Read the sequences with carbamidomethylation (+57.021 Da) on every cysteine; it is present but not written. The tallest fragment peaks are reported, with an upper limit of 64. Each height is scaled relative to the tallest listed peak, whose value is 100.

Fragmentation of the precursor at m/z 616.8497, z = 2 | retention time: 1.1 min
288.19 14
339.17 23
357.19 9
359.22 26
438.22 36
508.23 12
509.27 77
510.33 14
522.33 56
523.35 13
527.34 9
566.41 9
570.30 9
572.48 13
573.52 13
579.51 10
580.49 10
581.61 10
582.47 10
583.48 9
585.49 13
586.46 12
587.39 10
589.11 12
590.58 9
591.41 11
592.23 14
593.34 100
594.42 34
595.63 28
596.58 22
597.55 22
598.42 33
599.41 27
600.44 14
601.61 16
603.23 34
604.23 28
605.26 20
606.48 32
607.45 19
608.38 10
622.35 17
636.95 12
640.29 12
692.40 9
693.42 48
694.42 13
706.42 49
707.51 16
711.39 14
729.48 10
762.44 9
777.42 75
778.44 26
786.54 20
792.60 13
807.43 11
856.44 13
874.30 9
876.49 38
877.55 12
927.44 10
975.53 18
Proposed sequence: EQVVALAYALR (near certain, 99%)
Modifications: none | Chemical formula: C56H93N15O16 | Calculated monoisotopic mass: 1231.6925 Da | Precursor error: -6.2 ppm | Intensity explained: 57% | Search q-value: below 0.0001 | Observed mass: 1231.685 Da
Peak labels:
288.19 14 y2
339.17 23 b3-H2O
357.19 9 b3
359.22 26 y3
438.22 36 b4-H2O
508.23 12 n/a
509.27 77 b5-H2O
510.33 14 b5-H2O 13C
522.33 56 y4
523.35 13 y4 13C
527.34 9 b5
566.41 9 n/a
570.30 9 n/a
572.48 13 n/a
573.52 13 n/a
579.51 10 n/a
580.49 10 n/a
581.61 10 n/a
582.47 10 n/a
583.48 9 n/a
585.49 13 n/a
586.46 12 n/a
587.39 10 n/a
589.11 12 n/a
590.58 9 n/a
591.41 11 n/a
592.23 14 n/a
593.34 100 y5
594.42 34 y5 13C
595.63 28 n/a
596.58 22 n/a
597.55 22 n/a
598.42 33 n/a
599.41 27 n/a
600.44 14 n/a
601.61 16 n/a
603.23 34 n/a
604.23 28 n/a
605.26 20 n/a
606.48 32 n/a
607.45 19 n/a
608.38 10 n/a
622.35 17 b6-H2O
636.95 12 n/a
640.29 12 b6
692.40 9 n/a
693.42 48 b7-H2O
694.42 13 b7-H2O 13C
706.42 49 y6
707.51 16 y6 13C
711.39 14 b7
729.48 10 n/a
762.44 9 n/a
777.42 75 y7
778.44 26 y7 13C
786.54 20 n/a
792.60 13 n/a
807.43 11 n/a
856.44 13 b8-H2O
874.30 9 n/a
876.49 38 y8
877.55 12 y8 13C
927.44 10 b9-H2O
975.53 18 y9

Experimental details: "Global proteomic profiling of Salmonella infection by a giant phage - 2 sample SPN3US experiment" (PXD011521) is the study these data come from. For digestion, trypsin was used. Instrument | LTQ Orbitrap Velos. The fragment scans are low resolution (about ±0.5 m/z).